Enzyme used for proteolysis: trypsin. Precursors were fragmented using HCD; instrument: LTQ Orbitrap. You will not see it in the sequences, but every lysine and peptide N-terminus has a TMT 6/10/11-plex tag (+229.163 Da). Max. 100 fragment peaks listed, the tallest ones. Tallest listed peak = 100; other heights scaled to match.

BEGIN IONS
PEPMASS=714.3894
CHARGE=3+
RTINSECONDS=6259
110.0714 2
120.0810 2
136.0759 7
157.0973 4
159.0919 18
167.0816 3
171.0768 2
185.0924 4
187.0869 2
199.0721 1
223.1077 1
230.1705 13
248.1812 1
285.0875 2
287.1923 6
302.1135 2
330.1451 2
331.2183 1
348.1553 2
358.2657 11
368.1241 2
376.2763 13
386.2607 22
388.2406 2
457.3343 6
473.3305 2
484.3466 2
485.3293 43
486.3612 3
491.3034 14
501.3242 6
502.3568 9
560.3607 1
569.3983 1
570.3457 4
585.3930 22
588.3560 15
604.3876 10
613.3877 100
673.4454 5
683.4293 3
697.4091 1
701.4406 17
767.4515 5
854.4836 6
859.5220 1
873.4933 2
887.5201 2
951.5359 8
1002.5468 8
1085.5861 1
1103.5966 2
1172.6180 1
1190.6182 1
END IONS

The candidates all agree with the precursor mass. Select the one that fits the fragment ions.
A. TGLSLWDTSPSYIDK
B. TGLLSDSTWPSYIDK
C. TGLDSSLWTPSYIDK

Answer: A (TGLSLWDTSPSYIDK).

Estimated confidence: confident, 99%
Explained peaks:
m/z 376.2763: y1+ +K
m/z 491.3034: y2+ +D
m/z 604.3876: y3+ +I
m/z 767.4515: y4+ +Y
m/z 854.4836: y5+ +S
m/z 951.5359: y6+ +P
m/z 331.2183: b1+ +T
m/z 388.2406: b2+ +G
m/z 501.3242: b3+ +L
m/z 588.3560: b4+ +S
m/z 701.4406: b5+ +L
m/z 887.5201: b6+ +W
m/z 1002.5468: b7+ +D
m/z 1103.5966: b8+ +T
m/z 1190.6182: b9+ +S
m/z 358.2657: y1-H2O+
m/z 570.3457: b4-H2O+
m/z 683.4293: b5-H2O+
m/z 1085.5861: b8-H2O+
m/z 1172.6180: b9-H2O+
m/z 473.3305: a3+
m/z 560.3607: a4+
m/z 673.4454: a5+
m/z 859.5220: a6+
m/z 330.1451: int PSY-H2O
m/z 348.1553: int PSY
m/z 136.0759: imm Y
m/z 159.0919: imm W
m/z 230.1705: cleaved tag